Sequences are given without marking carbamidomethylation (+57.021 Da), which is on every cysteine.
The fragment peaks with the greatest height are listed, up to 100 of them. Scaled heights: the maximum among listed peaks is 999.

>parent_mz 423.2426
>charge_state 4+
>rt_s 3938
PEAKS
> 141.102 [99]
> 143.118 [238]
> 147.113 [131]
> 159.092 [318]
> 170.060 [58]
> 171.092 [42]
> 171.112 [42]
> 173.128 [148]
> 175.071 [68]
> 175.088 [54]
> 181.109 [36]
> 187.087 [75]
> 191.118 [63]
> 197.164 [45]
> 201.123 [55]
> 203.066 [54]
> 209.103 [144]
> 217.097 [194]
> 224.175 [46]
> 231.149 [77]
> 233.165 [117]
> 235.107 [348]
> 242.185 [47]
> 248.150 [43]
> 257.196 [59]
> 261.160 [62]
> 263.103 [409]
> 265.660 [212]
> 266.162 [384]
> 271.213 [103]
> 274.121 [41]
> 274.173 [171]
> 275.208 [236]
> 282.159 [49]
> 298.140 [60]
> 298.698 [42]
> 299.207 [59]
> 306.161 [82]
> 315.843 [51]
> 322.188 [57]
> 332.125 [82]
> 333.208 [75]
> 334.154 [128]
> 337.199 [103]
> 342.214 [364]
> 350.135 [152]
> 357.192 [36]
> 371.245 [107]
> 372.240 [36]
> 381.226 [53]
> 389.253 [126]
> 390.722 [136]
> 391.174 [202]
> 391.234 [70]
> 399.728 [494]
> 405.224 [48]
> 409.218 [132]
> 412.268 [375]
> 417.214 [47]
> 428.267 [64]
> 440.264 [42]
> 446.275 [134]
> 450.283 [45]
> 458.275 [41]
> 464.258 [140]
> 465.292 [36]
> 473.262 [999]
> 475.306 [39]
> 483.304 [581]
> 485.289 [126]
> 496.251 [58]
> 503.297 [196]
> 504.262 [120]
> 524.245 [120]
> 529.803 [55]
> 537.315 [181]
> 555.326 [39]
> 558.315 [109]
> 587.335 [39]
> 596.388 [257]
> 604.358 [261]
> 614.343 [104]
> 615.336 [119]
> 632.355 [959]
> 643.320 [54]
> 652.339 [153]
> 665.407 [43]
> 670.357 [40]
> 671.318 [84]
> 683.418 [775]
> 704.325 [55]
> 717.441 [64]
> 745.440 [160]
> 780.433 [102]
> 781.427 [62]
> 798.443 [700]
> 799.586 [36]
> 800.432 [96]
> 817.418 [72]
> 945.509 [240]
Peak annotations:
mz,ion
143.118,internal-GI-28
147.113,y1
159.092,imm W
171.112,internal-GI
173.128,internal-SL-28
175.071,internal-DS-28
181.109,internal-AH-28
201.123,internal-SL
203.066,internal-DS
209.103,internal-AH
224.175,b2-18
233.165,internal-LF-28
235.107,internal-FD-28
242.185,b2
257.196,y2-18
261.160,internal-LF
263.103,internal-FD
266.162,internal-HK
275.208,y2
298.698,y5^2
306.161,internal-FW-28
315.843,y8^3
322.188,internal-LAH
332.125,internal-FDS-18
333.208,y6-18^2
334.154,internal-FW
337.199,internal-AHK
342.214,y6^2
350.135,internal-FDS
357.192,internal-WGI
371.245,b3-18
389.253,b3
390.722,y7-18^2
391.174,internal-FWG
399.728,y7^2
409.218,internal-SLAH
412.268,y3
450.283,internal-LAHK
464.258,y8-18^2
465.292,y4-18
473.262,y8^2
483.304,y4
504.262,internal-LFWG
529.803,y9^2
558.315,y10^2
596.388,y5
604.358,a5
614.343,b5-18
615.336,b5-17
632.355,b5
665.407,y6-18
683.418,y6
717.441,a6
745.440,b6
780.433,y7-18
781.427,y13^2
798.443,y7
945.509,y8
First choice: KLFWGIFDSLAHKK
Est. probability: 0.99
Elemental formula: C83H124N20O18
Mass error: +0.6 ppm
Intensity explained: 78%
Protein match: Ryanodine receptor 1 (Ryr1, E9PZQ0)
Protein positions: 2678-2691
Organism: Mus musculus
Observed mass: 1688.941 Da
Order not shown by the fragments: none

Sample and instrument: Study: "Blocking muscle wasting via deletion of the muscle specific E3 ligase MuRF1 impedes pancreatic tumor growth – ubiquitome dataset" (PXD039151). Biological source: Mus musculus. Sample conditions: material: tibialis anterior muscle (pooled); extract: diGly (K-ε-GG) ubiquitin remnant peptide enrichment. Peptides were produced with trypsin as the protease. Data were collected with HCD fragmentation on Orbitrap Fusion Lumos.